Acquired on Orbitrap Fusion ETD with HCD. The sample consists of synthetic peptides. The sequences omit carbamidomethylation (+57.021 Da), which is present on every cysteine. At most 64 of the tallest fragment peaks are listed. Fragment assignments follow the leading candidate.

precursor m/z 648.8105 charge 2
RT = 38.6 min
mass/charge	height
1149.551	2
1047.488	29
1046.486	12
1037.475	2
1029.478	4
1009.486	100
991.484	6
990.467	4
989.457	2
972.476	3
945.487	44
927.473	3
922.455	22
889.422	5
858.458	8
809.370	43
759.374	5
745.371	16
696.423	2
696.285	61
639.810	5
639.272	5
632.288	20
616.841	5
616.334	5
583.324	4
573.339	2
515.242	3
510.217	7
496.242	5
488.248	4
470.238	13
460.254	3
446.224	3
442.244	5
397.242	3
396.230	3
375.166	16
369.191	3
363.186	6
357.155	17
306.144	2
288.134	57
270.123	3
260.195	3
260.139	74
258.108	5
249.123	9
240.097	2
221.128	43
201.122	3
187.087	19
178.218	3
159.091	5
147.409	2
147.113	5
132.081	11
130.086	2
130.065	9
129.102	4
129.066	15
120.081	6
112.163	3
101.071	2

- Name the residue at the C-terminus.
  The residue is lysine (K).

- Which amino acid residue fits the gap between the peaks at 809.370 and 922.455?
  The spacing comes out at 113.085. That corresponds to leucine or isoleucine (L/I), residue mass 113.084.

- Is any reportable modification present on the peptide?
  Yes, namely oxidation on M8.

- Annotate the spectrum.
  129.102 -> y1-H2O | 130.086 -> y1-NH3 | 147.113 -> y1 | 159.091 -> immonium W | 201.122 -> internal SL | 260.139 -> a2 | 270.123 -> b2-H2O | 288.134 -> b2 | 357.155 -> b3-H2O | 363.186 -> y3 | 375.166 -> b3 | 446.224 -> y4-CH4SO | 460.254 -> a4 | 470.238 -> b4-H2O | 488.248 -> b4 | 496.242 -> y9-H2O^2+ | 510.217 -> y4 | 583.324 -> b5-H2O | 632.288 -> y6-CH4SO | 639.810 -> parent-H2O^2+ | 696.285 -> y6 | 745.371 -> y7-CH4SO | 809.370 -> y7 | 858.458 -> y8-CH4SO | 922.455 -> y8 | 945.487 -> y9-CH4SO | 991.484 -> y9-H2O | 1009.486 -> y9

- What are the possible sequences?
  1) TWSLLGEM(ox)SEK (99%)

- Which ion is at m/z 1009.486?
  m/z 1009.486 is y9: the last 9 residues (SLLGEMSEK), charge 1+.

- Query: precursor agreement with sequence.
  Using the theoretical m/z of 648.8107, one obtains an error of -0.2 ppm.

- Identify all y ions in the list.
  y1, y3, y4, y6, y7, y8 and y9.

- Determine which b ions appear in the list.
  b2, b3 and b4.